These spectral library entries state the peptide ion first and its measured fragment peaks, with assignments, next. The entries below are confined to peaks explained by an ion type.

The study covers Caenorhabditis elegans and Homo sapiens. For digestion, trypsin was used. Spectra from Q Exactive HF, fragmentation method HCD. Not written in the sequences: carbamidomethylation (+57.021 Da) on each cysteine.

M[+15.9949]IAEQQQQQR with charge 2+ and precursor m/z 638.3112
101.071;15 (imm(Q))
102.055;15 (imm(E))
112.087;5 (imm(R-NH3))
158.093;8 (y1-NH3+)
175.119;55 (y1+)
197.130;5 (b2-CH4SO+)
233.132;100 (a2+)
261.126;31 (b2+)
268.165;9 (b3-CH4SO+)
286.148;11 (y2-NH3+)
303.176;13 (y2+)
314.148;5 (b3-H2O+)
332.164;31 (b3+)
431.235;11 (y3+)
559.293;14 (y4+)
687.358;25 (y5+)
798.389;7 (y6-NH3+)
815.417;27 (y6+)
926.446;7 (y7-H2O+)
944.457;36 (y7+)
998.472;8 (y8-NH3+)
1015.495;71 (y8+)
How sure: 99%